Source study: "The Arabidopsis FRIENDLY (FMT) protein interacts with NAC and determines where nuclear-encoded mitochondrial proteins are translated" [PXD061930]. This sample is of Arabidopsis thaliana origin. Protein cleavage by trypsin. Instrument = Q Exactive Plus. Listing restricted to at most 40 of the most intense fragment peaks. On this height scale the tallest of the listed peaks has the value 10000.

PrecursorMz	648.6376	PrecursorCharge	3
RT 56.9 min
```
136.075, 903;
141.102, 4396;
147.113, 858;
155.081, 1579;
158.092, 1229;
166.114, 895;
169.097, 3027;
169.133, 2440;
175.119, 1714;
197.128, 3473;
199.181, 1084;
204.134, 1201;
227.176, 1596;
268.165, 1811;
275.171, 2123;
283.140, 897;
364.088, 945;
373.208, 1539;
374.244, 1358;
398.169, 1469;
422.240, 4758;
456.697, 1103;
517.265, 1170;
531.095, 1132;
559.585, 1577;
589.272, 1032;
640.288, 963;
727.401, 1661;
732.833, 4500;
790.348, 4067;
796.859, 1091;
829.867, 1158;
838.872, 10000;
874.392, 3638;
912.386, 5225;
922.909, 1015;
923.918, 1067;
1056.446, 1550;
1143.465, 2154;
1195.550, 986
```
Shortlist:
- VPAPN[Deamidated]GETAEESSDVERR	90%
Elemental formula: C78H126N24O34
Intensity explained: 54%
Cleavages seen: 8 of 17
Observed mass: 1942.891 Da
Ions assigned:
175.119 → y1
166.114 → y2++
589.272 → y10++
732.833 → y13++
790.348 → y14++
838.872 → y15++
559.585 → y15+++
874.392 → y16++
922.909 → y17++
197.128 → b2
268.165 → b3
158.092 → y1-NH3
829.867 → y15-H2O++
169.133 → a2
141.102 → internal-PA-CO
169.097 → internal-PA